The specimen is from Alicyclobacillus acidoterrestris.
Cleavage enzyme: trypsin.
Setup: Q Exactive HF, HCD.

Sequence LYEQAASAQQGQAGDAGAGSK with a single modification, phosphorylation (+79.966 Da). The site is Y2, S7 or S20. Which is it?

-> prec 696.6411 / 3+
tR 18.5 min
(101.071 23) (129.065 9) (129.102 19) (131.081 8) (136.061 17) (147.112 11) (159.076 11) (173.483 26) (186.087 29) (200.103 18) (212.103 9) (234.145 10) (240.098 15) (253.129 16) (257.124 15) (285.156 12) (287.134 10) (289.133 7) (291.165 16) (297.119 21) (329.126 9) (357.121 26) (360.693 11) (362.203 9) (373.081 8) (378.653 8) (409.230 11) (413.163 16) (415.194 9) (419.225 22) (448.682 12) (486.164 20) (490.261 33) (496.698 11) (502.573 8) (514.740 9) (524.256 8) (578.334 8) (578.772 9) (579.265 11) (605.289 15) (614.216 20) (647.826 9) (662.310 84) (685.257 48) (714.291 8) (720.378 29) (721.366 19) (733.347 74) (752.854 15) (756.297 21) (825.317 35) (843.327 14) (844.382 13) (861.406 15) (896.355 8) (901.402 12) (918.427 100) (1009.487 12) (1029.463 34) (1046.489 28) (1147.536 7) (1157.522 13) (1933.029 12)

Judged by b2 at 357.121, b5 at 685.257 and b6 at 756.297, the fit is to Y2 and not to S7. When tested against y8 at 662.310, y9 at 733.347 and y11 at 918.427, the placement at Y2 holds and the placement at S20 does not. The modification lies on Y2, hence LY(ph)EQAASAQQGQAGDAGAGSK.

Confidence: 99%
Annotated peaks: 101.071 imm(Q), 129.065 AG internal, 129.102 y1-H2O, 131.081 AS-CO internal, 147.112 y1, 159.076 AS internal, 186.087 QG internal, 200.103 QA internal, 234.145 y2, 257.124 QQ internal, 287.134 SAQ internal, 291.165 y3, 329.126 a2, 357.121 b2, 362.203 y4, 373.081 Y(ph)E internal, 415.194 SAQQ internal, 419.225 y5, 486.164 b3, 490.261 y6, 514.740 y12-H2O++, 578.772 y13-H2O++, 579.265 y13-NH3++, 605.289 y7, 614.216 b4, 662.310 y8, 685.257 b5, 733.347 y9, 756.297 b6, 825.317 b7-H2O, 843.327 b7, 844.382 y10-NH3, 861.406 y10, 896.355 b8-H2O, 901.402 y11-NH3, 918.427 y11, 1029.463 y12-NH3, 1046.489 y12, 1157.522 y13-NH3